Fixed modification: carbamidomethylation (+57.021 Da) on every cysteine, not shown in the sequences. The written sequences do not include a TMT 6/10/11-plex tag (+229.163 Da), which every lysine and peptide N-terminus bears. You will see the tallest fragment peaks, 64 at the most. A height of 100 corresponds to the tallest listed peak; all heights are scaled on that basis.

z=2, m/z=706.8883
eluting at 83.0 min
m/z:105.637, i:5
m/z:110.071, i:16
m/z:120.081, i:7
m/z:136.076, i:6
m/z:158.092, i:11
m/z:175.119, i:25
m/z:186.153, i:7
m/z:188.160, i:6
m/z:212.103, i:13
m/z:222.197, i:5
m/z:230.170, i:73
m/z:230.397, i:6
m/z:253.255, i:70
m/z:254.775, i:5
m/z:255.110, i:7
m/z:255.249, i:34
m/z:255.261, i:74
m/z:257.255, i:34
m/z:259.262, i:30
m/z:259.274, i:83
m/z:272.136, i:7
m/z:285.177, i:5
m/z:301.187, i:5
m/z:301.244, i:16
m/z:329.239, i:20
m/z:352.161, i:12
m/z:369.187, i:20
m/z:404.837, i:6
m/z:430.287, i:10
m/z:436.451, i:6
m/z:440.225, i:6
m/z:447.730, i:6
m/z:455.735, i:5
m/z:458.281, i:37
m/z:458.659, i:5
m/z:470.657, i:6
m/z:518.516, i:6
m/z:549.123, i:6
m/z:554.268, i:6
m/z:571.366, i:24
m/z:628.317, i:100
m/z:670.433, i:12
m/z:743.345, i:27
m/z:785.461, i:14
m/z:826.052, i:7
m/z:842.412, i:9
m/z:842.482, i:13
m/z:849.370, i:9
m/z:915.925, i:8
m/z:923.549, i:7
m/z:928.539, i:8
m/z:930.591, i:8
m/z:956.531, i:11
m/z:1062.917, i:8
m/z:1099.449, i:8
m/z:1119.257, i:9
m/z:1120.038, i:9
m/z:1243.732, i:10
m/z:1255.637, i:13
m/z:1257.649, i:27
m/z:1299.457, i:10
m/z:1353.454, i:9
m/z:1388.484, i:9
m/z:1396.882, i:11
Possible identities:
* VELVN(deam)GNAPNR (confidence 99%)
Mods: deamidation on N5
Precursor mass error: -0.1 ppm
Intensity explained: 41%
Taxon: Mytilus galloprovincialis
Measured neutral mass: 1411.762 Da
Peak assignments:
y1-NH3 158.092
y1 175.119
cleaved tag 230.170
y2-NH3 272.136
a1 301.244
b1 329.239
y3-NH3 369.187
a2 430.287
y4-NH3 440.225
b2 458.281
y5-NH3 554.268
b3 571.366
y6 628.317
b4 670.433
y7 743.345
b5 785.461
y8 842.412
b6 842.482
b7 956.531

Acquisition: Species of origin: Mytilus galloprovincialis. The sample: run type: fraction series; material: hemocytes; tmt mix: 5 control and 5 Vibrio splendidus infected pools; fraction: high pH fraction 3. The peptides come from proteins digested with trypsin. The peptides were measured on LTQ Orbitrap Elite.